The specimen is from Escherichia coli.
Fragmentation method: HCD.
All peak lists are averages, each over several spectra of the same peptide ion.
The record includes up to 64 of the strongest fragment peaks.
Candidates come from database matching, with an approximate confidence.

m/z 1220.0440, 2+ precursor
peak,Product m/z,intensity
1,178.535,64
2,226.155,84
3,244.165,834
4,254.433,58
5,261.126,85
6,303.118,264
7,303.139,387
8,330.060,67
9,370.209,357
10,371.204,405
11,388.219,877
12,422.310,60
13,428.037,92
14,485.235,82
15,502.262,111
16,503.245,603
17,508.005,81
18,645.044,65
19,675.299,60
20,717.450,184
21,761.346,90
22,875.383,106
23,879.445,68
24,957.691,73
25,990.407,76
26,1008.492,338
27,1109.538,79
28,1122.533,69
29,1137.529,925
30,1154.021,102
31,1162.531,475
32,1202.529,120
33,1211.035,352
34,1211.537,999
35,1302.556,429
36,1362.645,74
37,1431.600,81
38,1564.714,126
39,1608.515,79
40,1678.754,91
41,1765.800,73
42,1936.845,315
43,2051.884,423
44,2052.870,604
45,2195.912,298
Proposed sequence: DVRPPAGWEEPGASNNSGDN(deam)GSPK - highly likely, 85%; DVRPPAGWEEPGASN(deam)NSGDNGSPK - less likely, 5%
Positional isomers that this scan does not fully resolve.
Chemical formula: C101H151N31O40 | Theoretical neutral mass: 2438.0735 Da | Share of listed intensity explained: 79% | Bond coverage: 11 of 23 | Source protein: ATP-dependent zinc metalloprotease FtsH (ftsH, P0AAI3) | Organism: Escherichia coli
What each peak is for the leading candidate: 244.17 y2 | 388.22 y4 | 503.25 y5 | 675.30 y7 | 990.41 y10 | 1302.56 y14 | 1431.60 y15 | 1162.53 y23++ | 371.20 b3 | 879.45 b8 | 1008.49 b9 | 1137.53 b10 | 1362.65 b13 | 1936.85 b19 | 2051.88 b20 | 2195.91 b22 | 226.16 y2-H2O | 370.21 y4-H2O | 485.24 y5-H2O | 1154.02 y23-NH3++ | 1109.54 a10 | 1211.04 prec-H2O++ | 1211.54 prec-NH3++ | 2052.87 b20 isotope